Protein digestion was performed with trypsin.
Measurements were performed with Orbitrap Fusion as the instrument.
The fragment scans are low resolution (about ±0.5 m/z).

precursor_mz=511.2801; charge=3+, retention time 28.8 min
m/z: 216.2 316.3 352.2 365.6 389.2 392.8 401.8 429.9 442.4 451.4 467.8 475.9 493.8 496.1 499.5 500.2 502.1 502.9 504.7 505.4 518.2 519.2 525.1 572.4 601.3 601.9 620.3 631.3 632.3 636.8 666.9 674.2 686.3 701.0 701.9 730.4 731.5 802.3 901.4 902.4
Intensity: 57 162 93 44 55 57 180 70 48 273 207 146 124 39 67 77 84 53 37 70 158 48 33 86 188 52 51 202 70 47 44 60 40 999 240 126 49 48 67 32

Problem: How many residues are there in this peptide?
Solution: Residue count: 13.

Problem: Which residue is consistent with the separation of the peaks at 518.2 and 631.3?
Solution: Observed 113.1, residue mass 113.1, matched to leucine or isoleucine (L/I).

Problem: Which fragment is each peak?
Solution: 216.2 b2 | 316.3 y5++ | 365.6 y6++ | 389.2 y3 | 401.8 b7++ | 429.9 y7++ | 451.4 b8++ | 467.8 b12+++ | 500.2 y4-H2O | 518.2 y4 | 519.2 y4 iso1 | 572.4 b10++ | 631.3 y5 | 632.3 y5 iso1 | 636.8 b11++ | 674.2 b6 | 701.0 b12++ | 730.4 y6 | 731.5 y6 iso1 | 802.3 b7 | 901.4 b8 | 902.4 b8 iso1

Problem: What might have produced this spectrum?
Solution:
#1 SKEESLQVIEEKI, high

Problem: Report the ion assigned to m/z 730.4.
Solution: You are looking at y6 at m/z 730.4, which corresponds to the last 6 residues (VIEEKI), charge 1+.